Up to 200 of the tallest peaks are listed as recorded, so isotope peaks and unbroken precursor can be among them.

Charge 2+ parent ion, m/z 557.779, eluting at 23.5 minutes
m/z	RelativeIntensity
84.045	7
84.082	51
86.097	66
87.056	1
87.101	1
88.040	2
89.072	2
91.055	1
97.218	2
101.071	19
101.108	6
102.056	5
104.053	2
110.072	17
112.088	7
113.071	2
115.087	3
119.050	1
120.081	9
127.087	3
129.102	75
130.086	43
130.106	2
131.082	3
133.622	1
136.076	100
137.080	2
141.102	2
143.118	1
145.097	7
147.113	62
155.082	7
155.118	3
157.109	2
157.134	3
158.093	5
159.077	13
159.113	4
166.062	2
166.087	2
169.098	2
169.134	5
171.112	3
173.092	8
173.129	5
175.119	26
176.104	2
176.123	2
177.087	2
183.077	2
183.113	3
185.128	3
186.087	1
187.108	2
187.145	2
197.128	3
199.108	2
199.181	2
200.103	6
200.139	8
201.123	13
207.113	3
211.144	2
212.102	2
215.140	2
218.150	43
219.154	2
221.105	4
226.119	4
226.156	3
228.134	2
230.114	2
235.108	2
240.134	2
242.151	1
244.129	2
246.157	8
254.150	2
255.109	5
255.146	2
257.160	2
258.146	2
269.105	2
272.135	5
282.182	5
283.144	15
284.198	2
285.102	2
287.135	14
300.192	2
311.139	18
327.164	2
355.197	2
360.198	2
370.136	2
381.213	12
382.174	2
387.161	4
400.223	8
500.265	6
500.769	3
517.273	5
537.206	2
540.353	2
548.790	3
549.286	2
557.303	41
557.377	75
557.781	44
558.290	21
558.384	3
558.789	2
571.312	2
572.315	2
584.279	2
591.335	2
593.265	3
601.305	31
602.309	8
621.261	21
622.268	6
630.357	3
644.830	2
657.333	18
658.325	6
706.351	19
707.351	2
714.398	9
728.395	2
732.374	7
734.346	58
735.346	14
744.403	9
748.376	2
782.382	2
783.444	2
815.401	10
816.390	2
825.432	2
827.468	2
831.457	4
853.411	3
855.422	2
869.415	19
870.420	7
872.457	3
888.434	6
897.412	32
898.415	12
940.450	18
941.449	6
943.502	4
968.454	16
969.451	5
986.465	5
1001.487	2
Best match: DRDYALYAK
Estimated probability: 0.99
Chemical formula: C50H75N13O16; Monoisotopic mass: 1113.5455 Da; Matched intensity: 58%; Backbone bonds with an ion: 7 of 8; Species: Myxococcus xanthus; Measured neutral mass: 1113.543 Da; Residues the ladder does not order: Y4-A5
What each peak is:
84.08,Imm-K-NH3
86.10,Imm-L/I
87.10,Imm-L/I isotope
88.04,a1
101.11,Imm-K
112.09,Imm-R-NH3
129.10,y1-H2O
130.09,y1-NH3
130.11,y1-H2O isotope
136.08,Imm-Y
137.08,Imm-Y isotope
147.11,y1
157.13,int AL-CO
185.13,int AL
200.14,y2-H2O
201.12,y2-NH3
207.11,int YA-CO
218.15,y2
219.15,y2 isotope
235.11,int YA
255.11,b2-NH3
272.14,b2
311.14,b5²⁺
370.14,b3-NH3
381.21,y3
387.16,b3
500.27,y8²⁺
500.77,y8²⁺ isotope
557.78,parent²⁺
593.27,a5
621.26,b5
622.27,b5 isotope
706.35,a6
707.35,a6 isotope
728.40,y6
734.35,b6
735.35,b6 isotope
869.42,a7
870.42,a7 isotope
897.41,b7
898.42,b7 isotope
940.45,a8
941.45,a8 isotope
968.45,b8
969.45,b8 isotope

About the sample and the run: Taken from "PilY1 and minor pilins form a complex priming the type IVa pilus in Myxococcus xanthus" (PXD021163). Sample organism: Myxococcus xanthus DK 1622. The sample: strain: DK1622 derivative. The digest was prepared with trypsin. These spectra were measured on Q Exactive.